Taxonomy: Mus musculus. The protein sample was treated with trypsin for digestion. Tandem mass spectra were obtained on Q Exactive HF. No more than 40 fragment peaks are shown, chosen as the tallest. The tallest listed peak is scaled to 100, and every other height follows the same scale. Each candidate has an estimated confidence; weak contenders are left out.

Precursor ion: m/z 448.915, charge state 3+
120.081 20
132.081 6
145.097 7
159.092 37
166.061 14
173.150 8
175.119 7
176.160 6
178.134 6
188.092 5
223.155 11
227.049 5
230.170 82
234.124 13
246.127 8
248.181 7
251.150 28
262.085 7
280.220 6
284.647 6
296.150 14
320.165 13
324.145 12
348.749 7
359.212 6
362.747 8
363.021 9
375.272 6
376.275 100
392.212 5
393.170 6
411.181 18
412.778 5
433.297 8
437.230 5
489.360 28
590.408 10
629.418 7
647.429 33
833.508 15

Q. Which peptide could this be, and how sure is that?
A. TC(+57.02)LHWGTLK(+229.16) (prob. 0.99)

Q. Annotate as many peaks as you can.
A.
159.092	imm W
230.170	whole tag
262.085	b2+
376.275	y1+
411.181	int C(+57.02)LH
437.230	int LHW
489.360	y2+
590.408	y3+
629.418	y4-H2O+
647.429	y4+
833.508	y5+

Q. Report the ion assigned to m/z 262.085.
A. The ion observed at m/z 262.085 is b2+. It represents the first 2 residues (TC), charge 1+.